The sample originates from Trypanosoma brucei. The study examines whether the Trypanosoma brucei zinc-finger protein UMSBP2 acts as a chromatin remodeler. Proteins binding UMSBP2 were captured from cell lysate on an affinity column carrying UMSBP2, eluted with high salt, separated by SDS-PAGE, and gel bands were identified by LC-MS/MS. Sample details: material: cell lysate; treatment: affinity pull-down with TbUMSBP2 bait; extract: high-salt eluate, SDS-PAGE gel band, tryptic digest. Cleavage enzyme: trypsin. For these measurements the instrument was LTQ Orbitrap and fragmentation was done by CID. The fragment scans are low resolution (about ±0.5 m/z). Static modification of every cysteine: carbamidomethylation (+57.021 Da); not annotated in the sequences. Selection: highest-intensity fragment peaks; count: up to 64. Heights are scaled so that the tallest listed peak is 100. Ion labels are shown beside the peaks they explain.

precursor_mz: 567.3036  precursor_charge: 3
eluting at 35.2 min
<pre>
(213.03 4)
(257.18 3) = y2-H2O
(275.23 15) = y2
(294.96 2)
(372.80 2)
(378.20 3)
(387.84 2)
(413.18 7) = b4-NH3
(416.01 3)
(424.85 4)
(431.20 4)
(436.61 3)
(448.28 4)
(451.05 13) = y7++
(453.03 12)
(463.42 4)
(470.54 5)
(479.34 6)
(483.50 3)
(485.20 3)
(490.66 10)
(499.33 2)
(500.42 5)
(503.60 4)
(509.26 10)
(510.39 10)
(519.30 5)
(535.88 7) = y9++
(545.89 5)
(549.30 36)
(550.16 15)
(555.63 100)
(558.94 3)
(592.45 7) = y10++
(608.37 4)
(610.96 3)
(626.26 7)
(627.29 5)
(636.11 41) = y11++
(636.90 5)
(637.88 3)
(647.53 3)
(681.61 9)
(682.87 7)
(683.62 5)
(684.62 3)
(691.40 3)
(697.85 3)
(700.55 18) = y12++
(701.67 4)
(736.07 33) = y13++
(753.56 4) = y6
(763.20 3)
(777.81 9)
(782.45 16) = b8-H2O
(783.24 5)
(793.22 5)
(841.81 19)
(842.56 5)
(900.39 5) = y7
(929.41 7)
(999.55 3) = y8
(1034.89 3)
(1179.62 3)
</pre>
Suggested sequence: QTAESLAVFSYLDKK
Reliability: 99%
Could also be: none in contention
Modifications: none; Theoretical neutral mass: 1698.8829 Da; Mass error: +3.6 ppm; Explained intensity: 30%; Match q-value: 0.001; Source protein: methionine--tRNA ligase (Tb10.70.6470, Q38C91); Position in protein: 121-135; Order not fixed by the main ion series: Q1-T2, S10-D13